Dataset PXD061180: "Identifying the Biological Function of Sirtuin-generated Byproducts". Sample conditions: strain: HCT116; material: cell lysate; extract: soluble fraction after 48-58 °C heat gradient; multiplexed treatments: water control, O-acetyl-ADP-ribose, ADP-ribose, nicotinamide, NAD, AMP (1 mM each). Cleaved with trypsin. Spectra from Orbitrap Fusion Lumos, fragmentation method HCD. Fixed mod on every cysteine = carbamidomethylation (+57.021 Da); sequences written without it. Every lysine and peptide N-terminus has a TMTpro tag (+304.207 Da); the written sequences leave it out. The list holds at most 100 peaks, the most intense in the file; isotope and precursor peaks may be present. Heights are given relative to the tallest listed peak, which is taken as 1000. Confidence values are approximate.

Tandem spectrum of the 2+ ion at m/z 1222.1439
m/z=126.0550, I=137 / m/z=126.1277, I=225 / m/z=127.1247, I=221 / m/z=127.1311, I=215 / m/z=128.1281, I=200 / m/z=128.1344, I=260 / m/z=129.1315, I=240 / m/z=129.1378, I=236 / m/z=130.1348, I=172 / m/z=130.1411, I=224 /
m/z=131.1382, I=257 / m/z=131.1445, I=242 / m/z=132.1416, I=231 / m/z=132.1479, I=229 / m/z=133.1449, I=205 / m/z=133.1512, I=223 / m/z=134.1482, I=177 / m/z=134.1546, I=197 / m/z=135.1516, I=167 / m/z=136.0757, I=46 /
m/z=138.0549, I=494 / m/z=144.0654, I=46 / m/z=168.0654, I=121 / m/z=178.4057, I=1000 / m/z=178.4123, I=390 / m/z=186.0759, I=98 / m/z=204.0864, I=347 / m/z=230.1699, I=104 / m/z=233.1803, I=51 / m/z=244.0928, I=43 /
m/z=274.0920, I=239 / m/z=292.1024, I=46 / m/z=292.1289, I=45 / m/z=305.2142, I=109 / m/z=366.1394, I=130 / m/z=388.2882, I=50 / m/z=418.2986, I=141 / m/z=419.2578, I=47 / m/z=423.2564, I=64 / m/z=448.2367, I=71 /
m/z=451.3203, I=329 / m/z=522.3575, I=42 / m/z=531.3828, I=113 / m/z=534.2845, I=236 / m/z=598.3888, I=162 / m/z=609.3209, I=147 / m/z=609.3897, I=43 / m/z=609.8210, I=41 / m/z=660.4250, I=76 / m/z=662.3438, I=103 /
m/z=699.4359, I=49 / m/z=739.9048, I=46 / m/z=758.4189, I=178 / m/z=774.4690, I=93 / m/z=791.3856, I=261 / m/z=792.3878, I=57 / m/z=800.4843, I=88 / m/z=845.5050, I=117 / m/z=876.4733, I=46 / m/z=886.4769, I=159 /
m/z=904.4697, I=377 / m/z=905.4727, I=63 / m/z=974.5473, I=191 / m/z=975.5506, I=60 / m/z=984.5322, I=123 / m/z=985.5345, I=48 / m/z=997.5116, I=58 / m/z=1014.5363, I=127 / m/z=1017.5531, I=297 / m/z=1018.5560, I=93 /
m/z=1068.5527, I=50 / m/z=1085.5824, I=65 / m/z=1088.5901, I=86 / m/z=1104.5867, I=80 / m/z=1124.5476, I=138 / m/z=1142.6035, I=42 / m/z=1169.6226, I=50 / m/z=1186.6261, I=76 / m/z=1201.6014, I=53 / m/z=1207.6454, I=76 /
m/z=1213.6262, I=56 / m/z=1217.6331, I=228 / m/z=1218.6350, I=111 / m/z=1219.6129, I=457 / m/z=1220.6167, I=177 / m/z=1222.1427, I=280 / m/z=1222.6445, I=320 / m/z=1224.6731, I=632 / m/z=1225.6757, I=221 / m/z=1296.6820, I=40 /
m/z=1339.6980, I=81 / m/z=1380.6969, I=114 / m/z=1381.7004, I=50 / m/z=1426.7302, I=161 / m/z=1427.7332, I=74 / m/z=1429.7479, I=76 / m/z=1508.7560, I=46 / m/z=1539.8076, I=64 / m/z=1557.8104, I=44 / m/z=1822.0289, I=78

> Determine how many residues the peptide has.
15 residues in total.

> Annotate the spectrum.
1224.6731  y7
1219.6129  b8
904.4697  b5
451.3203  y1
1222.6445  precursor²⁺ M+1
1017.5531  b6
1222.1427  precursor²⁺
791.3856  b4
128.1344  tag reporter
131.1382  tag reporter
131.1445  tag reporter
129.1315  tag reporter
534.2845  b2
129.1378  tag reporter
132.1416  tag reporter
132.1479  tag reporter
126.1277  tag reporter
130.1411  tag reporter
133.1512  tag reporter
1225.6757  y7 M+1
127.1247  tag reporter
127.1311  tag reporter
133.1449  tag reporter
128.1281  tag reporter
134.1546  tag reporter
758.4189  y3
1220.6167  b8 M+1
134.1482  tag reporter
130.1348  tag reporter
135.1516  tag reporter
598.3888  y2
1426.7302  y9
886.4769  y4
1014.5363  y5
305.2142  intact tag
662.3438  b3
1018.5560  b6 M+1
1339.6980  y8
1104.5867  b7
1207.6454  y7-NH3
1429.7479  b10
1427.7332  y9 M+1
1539.8076  y10
905.4727  b5 M+1
997.5116  y5-NH3
792.3878  b4 M+1
1213.6262  precursor-NH3²⁺
1201.6014  b8-H2O
419.2578  b1
876.4733  a5
1557.8104  b11

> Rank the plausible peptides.
NDQELISDPLQQCFK
Confidence: 0.99

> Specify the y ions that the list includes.
y1, y2, y3, y4, y5, y7, y8, y9 and y10.

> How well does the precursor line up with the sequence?
m/z (calc) = 1222.1428; error = +0.9 ppm.

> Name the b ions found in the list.
b1, b2, b3, b4, b5, b6, b7, b8, b10 and b11.

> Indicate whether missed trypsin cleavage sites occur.
Zero missed sites.